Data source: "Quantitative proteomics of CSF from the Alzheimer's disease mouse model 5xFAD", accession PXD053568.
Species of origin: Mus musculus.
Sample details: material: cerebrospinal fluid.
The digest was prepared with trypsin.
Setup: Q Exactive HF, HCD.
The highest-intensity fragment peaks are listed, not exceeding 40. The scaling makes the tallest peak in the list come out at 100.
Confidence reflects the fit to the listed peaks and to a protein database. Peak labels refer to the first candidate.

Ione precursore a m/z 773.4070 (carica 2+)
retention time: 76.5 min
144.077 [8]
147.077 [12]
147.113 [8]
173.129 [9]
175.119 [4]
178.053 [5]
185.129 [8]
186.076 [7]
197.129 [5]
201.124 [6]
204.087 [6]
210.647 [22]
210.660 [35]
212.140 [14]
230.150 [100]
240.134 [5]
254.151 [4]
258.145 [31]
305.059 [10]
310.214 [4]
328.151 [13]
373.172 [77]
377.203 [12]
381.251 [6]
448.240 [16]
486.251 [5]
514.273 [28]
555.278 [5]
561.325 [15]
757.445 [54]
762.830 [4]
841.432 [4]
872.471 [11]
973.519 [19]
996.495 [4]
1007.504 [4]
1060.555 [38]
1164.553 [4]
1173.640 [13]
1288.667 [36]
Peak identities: 230.150 a(2), 373.172 b(3), 757.445 y(7), 1060.555 y(10), 1288.667 y(12), 258.145 b(2), 973.519 y(9), 448.240 y(4), 561.325 y(5), 1173.640 y(11), 377.203 y(3), 872.471 y(8), 173.129 internal-LS-CO, 147.113 y(1), 185.129 internal-LA, 201.124 internal-LS, 381.251 internal-PVLA, 555.278 b(5)-H2O, 197.129 internal-PV, 240.134 b(2)-H2O, 486.251 b(4), 310.214 internal-PVL
Matches:
1. [Carbamidomethyl]-SLDLSTDPVLATEK 60%
Observed mass: 1544.799 Da